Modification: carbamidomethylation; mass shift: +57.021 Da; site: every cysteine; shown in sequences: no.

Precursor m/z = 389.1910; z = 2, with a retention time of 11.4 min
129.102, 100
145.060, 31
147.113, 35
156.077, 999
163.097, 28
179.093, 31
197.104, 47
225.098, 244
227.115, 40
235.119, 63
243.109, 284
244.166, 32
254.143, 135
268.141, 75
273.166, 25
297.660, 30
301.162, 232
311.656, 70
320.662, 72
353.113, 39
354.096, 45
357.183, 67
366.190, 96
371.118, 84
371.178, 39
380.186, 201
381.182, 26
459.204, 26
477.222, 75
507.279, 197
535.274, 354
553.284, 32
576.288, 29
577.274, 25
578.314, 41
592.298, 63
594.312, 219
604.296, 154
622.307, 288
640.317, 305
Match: GSRPHSH
Match confidence: 0.80
Could also be: other (prob. 0.20)
Peak identities:
ion	m/z
b2	145.060
y1	156.077
y2-H2O	225.098
int(PH)	235.119
y2	243.109
b5^2+	268.141
a3	273.166
b3	301.162
b6^2+	311.656
parent-H2O^2+	380.186
y4	477.222
a5	507.279
b5	535.274
a6	594.312
b6-H2O	604.296
b6	622.307

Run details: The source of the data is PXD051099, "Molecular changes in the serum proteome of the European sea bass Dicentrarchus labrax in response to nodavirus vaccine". Organism of origin: Dicentrarchus labrax. Sample conditions: material: blood serum. Proteolysis: trypsin. The instrument used was Orbitrap Exploris 480.